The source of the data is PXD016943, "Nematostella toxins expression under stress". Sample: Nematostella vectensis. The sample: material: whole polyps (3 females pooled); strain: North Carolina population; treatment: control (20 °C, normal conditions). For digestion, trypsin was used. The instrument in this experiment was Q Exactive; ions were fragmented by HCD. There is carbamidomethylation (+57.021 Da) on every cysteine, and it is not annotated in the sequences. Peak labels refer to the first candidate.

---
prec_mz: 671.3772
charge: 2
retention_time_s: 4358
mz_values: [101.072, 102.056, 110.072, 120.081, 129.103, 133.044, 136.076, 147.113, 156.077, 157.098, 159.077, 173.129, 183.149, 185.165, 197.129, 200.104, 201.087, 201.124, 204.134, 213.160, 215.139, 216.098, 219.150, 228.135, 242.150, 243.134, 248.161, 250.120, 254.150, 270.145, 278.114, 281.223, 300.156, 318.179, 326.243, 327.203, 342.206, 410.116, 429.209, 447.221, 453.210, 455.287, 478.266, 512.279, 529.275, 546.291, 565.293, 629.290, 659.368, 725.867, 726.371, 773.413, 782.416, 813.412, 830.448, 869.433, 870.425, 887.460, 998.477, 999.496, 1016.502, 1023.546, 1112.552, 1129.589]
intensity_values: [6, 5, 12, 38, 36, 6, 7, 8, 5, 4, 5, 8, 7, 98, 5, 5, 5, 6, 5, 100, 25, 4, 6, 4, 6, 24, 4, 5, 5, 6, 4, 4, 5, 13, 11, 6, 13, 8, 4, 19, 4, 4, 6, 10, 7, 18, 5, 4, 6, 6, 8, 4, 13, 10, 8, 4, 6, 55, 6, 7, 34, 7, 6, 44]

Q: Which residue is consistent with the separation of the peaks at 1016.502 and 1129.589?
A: A residue mass of 113.084, that of leucine or isoleucine (L/I), matches the observed gap of 113.087.

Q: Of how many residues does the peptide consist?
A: Number of residues: 13.

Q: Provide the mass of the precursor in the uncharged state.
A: M = (m/z − 1.00728) × 2 = 1340.740 Da.

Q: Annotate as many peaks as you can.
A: 147.11 -> y1 +K | 204.13 -> y2 +G | 318.18 -> y3 +N | 447.22 -> y4 +E | 546.29 -> y5 +V | 659.37 -> y6 +I | 773.41 -> y7 +N | 830.45 -> y8 +G | 887.46 -> y9 +G | 1016.50 -> y10 +E | 1129.59 -> y11 +I | 565.29 -> y11²⁺ | 213.16 -> b2 +IV | 326.24 -> b3 +I | 455.29 -> b4 +E | 129.10 -> y1-H2O | 429.21 -> y4-H2O | 813.41 -> y8-NH3 | 869.43 -> y9-H2O | 870.43 -> y9-NH3 | 998.48 -> y10-H2O | 1112.55 -> y11-NH3 | 185.17 -> a2 | 215.14 -> int. IE-CO | 228.14 -> int. NI | 243.13 -> int. IE | 300.16 -> int. IEG | 327.20 -> int. NIV | 102.06 -> imm(E)

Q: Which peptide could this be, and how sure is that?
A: {"IVIEGGNIVENGK": "good, 90%", "IVLEGGNIVENGK": "speculative, 5%"}

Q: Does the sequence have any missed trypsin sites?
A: No, none.

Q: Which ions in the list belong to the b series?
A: b2, b3 and b4.